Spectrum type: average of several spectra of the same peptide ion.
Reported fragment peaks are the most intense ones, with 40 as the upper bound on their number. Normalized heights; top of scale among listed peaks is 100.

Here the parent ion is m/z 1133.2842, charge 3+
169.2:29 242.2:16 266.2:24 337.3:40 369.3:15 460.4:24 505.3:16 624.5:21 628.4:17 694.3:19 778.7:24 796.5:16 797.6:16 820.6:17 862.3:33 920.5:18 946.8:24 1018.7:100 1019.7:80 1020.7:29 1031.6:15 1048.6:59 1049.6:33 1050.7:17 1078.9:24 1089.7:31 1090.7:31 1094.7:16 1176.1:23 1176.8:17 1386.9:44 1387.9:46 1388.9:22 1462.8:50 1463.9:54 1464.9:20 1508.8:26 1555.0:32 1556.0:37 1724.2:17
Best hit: LQVADNAAHQPPPPAPAPAPAPSLAPTPVPAALPR, probability 0.90
Share of listed intensity explained: 55%; Order not fixed by the main ion series: L1-Q2, V3-H9, P13-A17, P18-A19, P20-A21, P22-L24, P26-T27, P28-V29, P30-R35
Peak assignments:
242.2	b(2)
624.5	y(6)
694.3	b(7)-H2O or y(14)++
820.6	y(8)
862.3	y(18)++
920.5	b(9)
1018.7	y(10)
1019.7	y(10) isotope
1031.6	b(10)-NH3
1048.6	b(10)
1049.6	b(10) isotope
1078.9	y(23)++
1089.7	y(11)
1176.1	y(25)++
1386.9	y(14)
1387.9	b(29)++
1462.8	b(31)-H2O++
1555.0	y(16)

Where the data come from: The sample derives from Zea mays. The fragments were produced by HCD. Expect fragment mass errors of up to 0.5 m/z.